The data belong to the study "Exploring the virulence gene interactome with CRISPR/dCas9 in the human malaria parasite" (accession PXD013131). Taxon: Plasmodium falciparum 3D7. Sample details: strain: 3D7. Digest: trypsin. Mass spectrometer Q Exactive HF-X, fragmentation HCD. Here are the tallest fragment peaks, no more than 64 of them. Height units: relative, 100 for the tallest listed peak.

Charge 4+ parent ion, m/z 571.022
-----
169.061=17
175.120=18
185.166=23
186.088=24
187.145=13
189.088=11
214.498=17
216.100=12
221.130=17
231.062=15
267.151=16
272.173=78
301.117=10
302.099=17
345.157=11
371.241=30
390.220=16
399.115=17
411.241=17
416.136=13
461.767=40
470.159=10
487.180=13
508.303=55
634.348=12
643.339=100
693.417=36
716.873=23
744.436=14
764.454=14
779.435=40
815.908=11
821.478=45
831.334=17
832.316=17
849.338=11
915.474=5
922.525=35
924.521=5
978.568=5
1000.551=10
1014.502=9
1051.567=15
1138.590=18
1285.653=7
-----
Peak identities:
y1+: 175.120
y2+: 272.173
y3+: 371.241
y4+: 508.303
y6+: 693.417
y7+: 764.454
y8+: 821.478
y8++: 411.241
y9+: 922.525
y9++: 461.767
y10+: 1051.567
y11+: 1138.590
y12+: 1285.653
y12++: 643.339
y13++: 716.873
b2+: 186.088
b3+: 301.117
b4+: 416.136
b5+: 487.180
b8+: 849.338
y15-NH3++: 815.908
b2-NH3+: 169.061
b4-NH3+: 399.115
b5-NH3+: 470.159
b8-H2O+: 831.334
b8-NH3+: 832.316
internal-NT: 216.100
internal-DD: 231.062
internal-DDA: 302.099
Candidates:
#1 ANDDAFNTFFSETGAGKHVPR (firm, 99%)
PTMs: none
Molecular formula: C100H145N29O33
Calculated mass: 2280.0560 Da
Explained intensity: 77%
Cleavages seen: 16 of 20
Protein's organism: Plasmodium falciparum
Neutral mass: 2280.059 Da
Order taken from the database: A1-N2, F6-T8, G16-K17